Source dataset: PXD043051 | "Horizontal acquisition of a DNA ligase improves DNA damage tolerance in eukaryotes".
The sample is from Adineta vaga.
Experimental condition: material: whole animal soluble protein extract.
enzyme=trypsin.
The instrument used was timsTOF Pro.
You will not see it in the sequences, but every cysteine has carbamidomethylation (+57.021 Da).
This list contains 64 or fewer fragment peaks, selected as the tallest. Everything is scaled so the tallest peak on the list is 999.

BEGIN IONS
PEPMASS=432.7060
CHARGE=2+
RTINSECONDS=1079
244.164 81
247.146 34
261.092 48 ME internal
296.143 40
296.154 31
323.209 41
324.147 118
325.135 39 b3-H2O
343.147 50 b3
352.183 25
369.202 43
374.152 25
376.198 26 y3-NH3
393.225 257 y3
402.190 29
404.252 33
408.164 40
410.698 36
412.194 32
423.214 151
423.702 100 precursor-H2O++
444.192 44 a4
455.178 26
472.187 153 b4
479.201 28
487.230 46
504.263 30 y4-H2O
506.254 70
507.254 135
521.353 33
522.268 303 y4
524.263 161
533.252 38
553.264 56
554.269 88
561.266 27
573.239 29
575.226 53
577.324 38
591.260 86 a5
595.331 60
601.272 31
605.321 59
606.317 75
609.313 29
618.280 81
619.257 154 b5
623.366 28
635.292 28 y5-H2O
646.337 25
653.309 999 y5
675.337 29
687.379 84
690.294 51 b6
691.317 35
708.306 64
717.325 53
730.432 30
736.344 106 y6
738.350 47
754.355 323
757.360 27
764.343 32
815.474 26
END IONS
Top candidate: QT[-18.0106]MEFAR
Reliability: 0.80
Neutral mass: 863.397 Da